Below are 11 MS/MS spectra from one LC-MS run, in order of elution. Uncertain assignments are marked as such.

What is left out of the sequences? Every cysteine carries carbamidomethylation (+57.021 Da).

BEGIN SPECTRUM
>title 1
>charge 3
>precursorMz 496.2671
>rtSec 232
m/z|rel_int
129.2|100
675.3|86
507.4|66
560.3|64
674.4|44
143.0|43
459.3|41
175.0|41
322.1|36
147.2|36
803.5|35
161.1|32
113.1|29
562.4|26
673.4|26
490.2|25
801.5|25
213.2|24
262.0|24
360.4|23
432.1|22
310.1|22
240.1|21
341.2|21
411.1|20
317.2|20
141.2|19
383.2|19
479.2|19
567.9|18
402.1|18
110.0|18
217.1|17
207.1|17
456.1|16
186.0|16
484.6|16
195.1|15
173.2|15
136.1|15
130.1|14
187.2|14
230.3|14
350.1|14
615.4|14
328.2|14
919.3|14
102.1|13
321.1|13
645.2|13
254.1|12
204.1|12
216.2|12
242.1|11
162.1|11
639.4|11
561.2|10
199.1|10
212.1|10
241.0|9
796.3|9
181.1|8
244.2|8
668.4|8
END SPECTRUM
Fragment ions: y9(2+) 507.4; y5 560.3; y4 459.3; y1 175.0; y6 673.4; y7 801.5; y3 360.4; a3 317.2; y11(2+) 615.4; y6-18(2+) or b3-17 328.2; y5 13C 561.2; b7-18 796.3; y3(2+) 181.1; b6-18 668.4
Candidate: QESEPDKLTVGKR (prob. 99%)
Mods: none; Share of listed intensity explained: 25%; Bond coverage: 8 of 12; Order not fixed by the main ion series: Q1-E2, S3-E4, P5-D6, G11-K12

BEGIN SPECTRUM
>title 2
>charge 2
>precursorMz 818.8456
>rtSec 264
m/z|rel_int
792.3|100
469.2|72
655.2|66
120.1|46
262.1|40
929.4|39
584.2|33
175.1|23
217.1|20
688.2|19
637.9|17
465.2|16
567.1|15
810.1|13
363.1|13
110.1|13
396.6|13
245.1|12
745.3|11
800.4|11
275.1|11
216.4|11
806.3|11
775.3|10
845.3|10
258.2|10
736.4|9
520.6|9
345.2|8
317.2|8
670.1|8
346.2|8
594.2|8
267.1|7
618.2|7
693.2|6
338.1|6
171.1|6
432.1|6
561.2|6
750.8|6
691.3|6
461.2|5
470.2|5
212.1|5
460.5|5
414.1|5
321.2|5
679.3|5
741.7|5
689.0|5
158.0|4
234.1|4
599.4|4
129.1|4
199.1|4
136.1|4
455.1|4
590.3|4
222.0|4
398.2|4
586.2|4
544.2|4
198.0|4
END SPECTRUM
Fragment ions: y6 792.3; y3 469.2; y5 655.2; b2 262.1; y7 929.4; y4 584.2; y1 175.1; y11(2+) 688.2; y10(2+) 637.9; y7(2+) 465.2; y4-17 567.1; prec-18(2+) 810.1; b3 363.1; imm. H 110.1; y6(2+) 396.6; b2-17 245.1; y12(2+) 745.3; y6-17 775.3; b7 845.3; y12-18(2+) 736.4; b3-18 345.2; y9(2+) 594.2; y2 338.1; b4-18 432.1; b5-18 561.2; b6-17 691.3; y3 13C 470.2; y2-17 321.2; y1-17 158.0; a2 234.1; imm. Y 136.1
Candidate: FNTSEEHHADMYR (prob. 99%)
Mods: none; Share of listed intensity explained: 70%; Bond coverage: 11 of 12; Order not fixed by the main ion series: none

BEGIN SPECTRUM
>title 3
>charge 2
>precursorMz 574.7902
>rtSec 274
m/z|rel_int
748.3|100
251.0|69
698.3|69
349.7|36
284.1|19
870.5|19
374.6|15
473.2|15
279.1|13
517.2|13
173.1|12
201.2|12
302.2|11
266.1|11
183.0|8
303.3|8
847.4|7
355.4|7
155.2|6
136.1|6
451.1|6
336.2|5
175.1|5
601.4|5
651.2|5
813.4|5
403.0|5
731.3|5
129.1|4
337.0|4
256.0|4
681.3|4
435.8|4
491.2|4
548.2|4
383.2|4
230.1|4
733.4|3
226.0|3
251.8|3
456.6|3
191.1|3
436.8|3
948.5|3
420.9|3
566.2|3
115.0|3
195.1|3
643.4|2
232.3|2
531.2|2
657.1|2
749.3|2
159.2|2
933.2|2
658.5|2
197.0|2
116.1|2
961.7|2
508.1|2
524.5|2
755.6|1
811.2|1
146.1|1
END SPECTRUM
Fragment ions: a2 251.0; y6 698.3; y6(2+) 349.7; y8 870.5; y4 473.2; b2 279.1; y9(2+) 517.2; imm. Y 136.1; b4 451.1; b3 336.2; y1 175.1; y5 601.4; y7 813.4; y8(2+) 435.8; b5 548.2; b7 733.4
Candidate: DYGDPQGIKR (prob. 99%)
Mods: none; Share of listed intensity explained: 47%; Bond coverage: 8 of 9; Order not fixed by the main ion series: I8-K9

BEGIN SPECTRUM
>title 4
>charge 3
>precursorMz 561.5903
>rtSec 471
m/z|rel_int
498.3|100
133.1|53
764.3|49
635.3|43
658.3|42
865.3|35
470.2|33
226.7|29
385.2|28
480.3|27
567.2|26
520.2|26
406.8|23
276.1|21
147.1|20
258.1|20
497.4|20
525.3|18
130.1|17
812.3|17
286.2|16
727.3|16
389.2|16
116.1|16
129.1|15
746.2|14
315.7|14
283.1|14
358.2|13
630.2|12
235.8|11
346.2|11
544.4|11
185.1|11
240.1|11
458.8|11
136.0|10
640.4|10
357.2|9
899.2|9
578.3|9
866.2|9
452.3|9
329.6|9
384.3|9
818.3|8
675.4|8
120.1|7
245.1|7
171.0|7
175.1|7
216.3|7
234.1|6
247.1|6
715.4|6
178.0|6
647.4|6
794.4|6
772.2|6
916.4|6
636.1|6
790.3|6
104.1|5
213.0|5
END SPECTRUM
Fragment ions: b4 498.3; y6 764.3; y5 635.3; b5 658.3; y7 865.3; b3 385.2; b4-18 480.3; y4 520.2; y2 276.1; y1 147.1; a2 or y2-18 258.1; y1-17 130.1; b2 286.2; y3 389.2; y1-18 129.1; a3 357.2; y7 13C 866.2; b5(2+) 329.6; b6 818.3; y5 13C 636.1; imm. M 104.1
Candidate: ERVICCTEDMLEK (prob. 99%)
Mods: only the fixed ones; Share of listed intensity explained: 49%; Bond coverage: 11 of 12; Order not fixed by the main ion series: E1-R2

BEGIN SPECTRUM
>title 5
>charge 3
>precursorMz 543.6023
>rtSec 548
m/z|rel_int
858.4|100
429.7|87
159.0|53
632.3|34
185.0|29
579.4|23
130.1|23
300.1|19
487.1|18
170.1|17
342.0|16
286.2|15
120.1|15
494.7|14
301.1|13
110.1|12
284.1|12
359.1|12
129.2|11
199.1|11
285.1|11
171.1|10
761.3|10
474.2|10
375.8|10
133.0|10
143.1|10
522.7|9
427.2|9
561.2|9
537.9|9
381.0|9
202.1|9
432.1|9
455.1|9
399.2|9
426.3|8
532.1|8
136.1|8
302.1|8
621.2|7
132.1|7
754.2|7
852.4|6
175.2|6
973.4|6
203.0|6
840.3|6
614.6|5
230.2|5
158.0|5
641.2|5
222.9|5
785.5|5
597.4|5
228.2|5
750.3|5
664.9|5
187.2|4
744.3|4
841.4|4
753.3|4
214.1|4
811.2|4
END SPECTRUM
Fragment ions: y7 858.4; y7(2+) 429.7; imm. W 159.0; y5 632.3; y10(2+) 579.4; y8(2+) 487.1; b2-18 284.1; b3 359.1; y6 761.3; y9(2+) 522.7; y4 561.2; prec-18(3+) 537.9; y3 432.1; y1 175.2; y8 973.4; y1-17 158.0; y6-17 744.3; b7-18 753.3
Candidate: WDGILADPEAEKER (prob. 99%)
Mods: none; Share of listed intensity explained: 49%; Bond coverage: 10 of 13; Order not fixed by the main ion series: W1-G3, K12-E13

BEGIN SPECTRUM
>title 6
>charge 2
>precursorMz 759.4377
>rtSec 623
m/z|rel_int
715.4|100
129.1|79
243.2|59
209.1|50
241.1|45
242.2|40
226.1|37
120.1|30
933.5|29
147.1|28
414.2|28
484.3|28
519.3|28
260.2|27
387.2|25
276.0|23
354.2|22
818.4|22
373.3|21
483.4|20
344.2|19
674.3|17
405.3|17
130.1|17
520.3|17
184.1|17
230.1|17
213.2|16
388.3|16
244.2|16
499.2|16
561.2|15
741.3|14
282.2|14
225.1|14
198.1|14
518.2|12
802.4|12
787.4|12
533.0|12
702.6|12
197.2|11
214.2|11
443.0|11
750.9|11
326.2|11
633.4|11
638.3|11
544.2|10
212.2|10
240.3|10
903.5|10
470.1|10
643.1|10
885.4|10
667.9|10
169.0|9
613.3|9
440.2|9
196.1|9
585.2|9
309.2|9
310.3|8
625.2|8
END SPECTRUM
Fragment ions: y1-18 129.1; b2 243.2; b2-17 226.1; imm. F 120.1; y8 933.5; y1 147.1; y2 260.2; y7 818.4; y3 373.3; b3 344.2; y4 520.3; b2-18 225.1; y12(2+) 702.6; b3-18 326.2; y5 633.4; b8 885.4
Candidate: NKTQIDGQLFLIK (prob. 99%)
Mods: none; Share of listed intensity explained: 33%; Bond coverage: 10 of 12; Order not fixed by the main ion series: Q4-I5, G7-Q8

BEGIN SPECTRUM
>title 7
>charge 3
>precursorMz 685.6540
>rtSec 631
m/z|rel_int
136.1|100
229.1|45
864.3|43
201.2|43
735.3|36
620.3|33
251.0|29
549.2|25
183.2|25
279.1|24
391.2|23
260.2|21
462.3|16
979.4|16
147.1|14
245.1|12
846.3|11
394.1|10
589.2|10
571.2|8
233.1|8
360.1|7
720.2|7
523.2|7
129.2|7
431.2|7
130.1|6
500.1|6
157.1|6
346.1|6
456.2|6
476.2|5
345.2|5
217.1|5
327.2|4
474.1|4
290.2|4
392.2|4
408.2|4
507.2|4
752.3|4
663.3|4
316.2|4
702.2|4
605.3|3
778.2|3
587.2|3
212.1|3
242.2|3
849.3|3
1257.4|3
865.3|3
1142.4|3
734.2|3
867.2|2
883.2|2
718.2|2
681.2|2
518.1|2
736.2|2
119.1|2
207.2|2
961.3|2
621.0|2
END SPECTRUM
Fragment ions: imm. Y 136.1; b3(2+) 229.1; b4 620.3; y6 846.3; a1 129.2; y1-18 157.1; y2 290.2; b9(2+) 605.3
Candidate: RNWYVDDPYQKYHDR (prob. 45%); other (prob. 55%)

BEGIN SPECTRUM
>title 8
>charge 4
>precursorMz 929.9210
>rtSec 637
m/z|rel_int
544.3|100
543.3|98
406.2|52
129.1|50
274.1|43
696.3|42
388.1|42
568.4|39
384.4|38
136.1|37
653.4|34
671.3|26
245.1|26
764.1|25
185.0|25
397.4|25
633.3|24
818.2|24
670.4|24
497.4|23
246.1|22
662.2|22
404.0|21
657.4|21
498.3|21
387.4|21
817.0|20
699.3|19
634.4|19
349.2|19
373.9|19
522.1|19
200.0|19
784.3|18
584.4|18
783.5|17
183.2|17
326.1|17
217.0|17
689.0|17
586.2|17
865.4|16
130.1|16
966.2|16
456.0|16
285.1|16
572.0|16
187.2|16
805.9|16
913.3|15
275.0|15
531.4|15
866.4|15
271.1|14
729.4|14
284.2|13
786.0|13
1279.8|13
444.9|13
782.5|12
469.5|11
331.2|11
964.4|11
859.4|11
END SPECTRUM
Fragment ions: y4 406.2; y1-18 129.1; b7 696.3; y4-18 388.1; b6 568.4; b4 384.4; imm. Y 136.1; y2-17 245.1; y6 633.3; b5 497.4; y19(3+) 662.2; y3 349.2; b2 200.0; y8 865.4; y9 966.2; b3 271.1; y3-18 331.2; b8 859.4
Candidate: KAALLAQYADVTDEEDEADEKDDSGATTMNIGSDK (prob. 90%)
Mods: none; Share of listed intensity explained: 33%; Bond coverage: 13 of 34; Order not fixed by the main ion series: K1-A2, A9-D16, E17-A26, T28-M29, N30-I31, S33-K35

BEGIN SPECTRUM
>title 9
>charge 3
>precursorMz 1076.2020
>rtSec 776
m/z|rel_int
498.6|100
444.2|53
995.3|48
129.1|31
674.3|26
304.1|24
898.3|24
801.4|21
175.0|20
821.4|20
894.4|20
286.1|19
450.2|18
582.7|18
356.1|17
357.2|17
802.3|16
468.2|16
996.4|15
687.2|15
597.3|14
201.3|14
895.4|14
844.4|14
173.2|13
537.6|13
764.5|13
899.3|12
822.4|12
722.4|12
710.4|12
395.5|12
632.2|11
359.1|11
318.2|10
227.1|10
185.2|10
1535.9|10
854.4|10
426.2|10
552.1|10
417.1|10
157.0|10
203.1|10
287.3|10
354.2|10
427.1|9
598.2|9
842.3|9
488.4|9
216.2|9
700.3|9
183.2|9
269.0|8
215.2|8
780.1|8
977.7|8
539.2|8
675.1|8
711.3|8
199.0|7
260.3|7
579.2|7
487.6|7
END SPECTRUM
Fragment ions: y10(2+) 498.6; y4 444.2; y10 995.3; a2 129.1; y9 898.3; y8 801.4; y1 175.0; b17-18(2+) 894.4; b5-17 468.2; y10 13C 996.4; y7 687.2; y9 13C 899.3; y29(2+) 1535.9; y4-18 426.2; b2 157.0; y24(3+) 842.3; b6-17 539.2
Candidate: GVLSQAM(ox)VMCASSPEKIEILAPPNGSVPGDR (prob. 75%); GVLSQAMVM(ox)CASSPEKIEILAPPNGSVPGDR (prob. 10%)
Positional isomers that this scan does not fully resolve.

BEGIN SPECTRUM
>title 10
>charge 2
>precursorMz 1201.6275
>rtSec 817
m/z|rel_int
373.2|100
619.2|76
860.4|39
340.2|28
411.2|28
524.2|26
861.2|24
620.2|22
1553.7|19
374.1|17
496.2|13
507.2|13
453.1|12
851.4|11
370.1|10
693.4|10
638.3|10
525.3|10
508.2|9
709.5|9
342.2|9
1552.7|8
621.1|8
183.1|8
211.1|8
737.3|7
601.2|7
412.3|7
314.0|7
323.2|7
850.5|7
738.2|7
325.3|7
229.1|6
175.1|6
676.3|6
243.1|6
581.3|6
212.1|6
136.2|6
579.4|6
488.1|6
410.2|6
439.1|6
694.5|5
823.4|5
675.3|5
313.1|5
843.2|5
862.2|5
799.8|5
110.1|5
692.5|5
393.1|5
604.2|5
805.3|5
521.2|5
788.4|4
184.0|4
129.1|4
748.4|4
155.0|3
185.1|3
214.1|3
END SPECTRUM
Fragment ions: y3 373.2; y5 619.2; y8 860.4; b5 524.2; y8 13C 861.2; y3 13C 374.1; a5 496.2; b5-17 507.2; b4 453.1; b5 13C 525.3; y15 1552.7; a2 183.1; b2 211.1; y5-18 601.2; b9 850.5; b3 325.3; y1 175.1; y4 488.1; y8-17 843.2
Candidate: IPNQALGGVPGSQPLLPSGMDPTR (prob. 98%)
Mods: none; Share of listed intensity explained: 53%; Bond coverage: 10 of 23; Order not fixed by the main ion series: I1-P2, L6-V9, P10-L16, P17-G19, P22-T23

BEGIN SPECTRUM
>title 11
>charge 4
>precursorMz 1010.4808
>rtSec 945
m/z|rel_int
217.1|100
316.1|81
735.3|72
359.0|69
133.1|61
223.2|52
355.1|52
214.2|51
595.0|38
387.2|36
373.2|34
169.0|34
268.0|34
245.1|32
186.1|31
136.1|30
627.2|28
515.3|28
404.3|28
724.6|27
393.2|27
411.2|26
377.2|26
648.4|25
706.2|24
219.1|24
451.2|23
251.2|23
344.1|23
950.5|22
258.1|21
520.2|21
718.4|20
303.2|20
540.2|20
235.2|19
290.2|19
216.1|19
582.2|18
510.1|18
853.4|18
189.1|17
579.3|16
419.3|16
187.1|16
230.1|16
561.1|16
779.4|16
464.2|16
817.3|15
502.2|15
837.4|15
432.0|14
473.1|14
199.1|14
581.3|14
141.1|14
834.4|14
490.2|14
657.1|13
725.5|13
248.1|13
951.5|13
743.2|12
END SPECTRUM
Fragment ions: b2 217.1; y6 735.3; imm. Y 136.1; b5 627.2; b3 377.2; y5 648.4; y6-17 718.4; y2 303.2; a2 189.1; b4 464.2; b2-18 199.1; y7 834.4
Candidate: DTCSYVNVEDVSGAISHLSLGEIPAM(ox)AQPFVSSEERK (prob. 90%)
Mods: oxidation on M26; Share of listed intensity explained: 22%; Bond coverage: 8 of 36; Order not fixed by the main ion series: D1-T2, V6-F30, S33-E35, R36-K37

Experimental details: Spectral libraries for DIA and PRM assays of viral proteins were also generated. Protein cleavage by trypsin. The spectra were recorded on Orbitrap Fusion Lumos. MS2 resolution: low (0.5 m/z tolerance).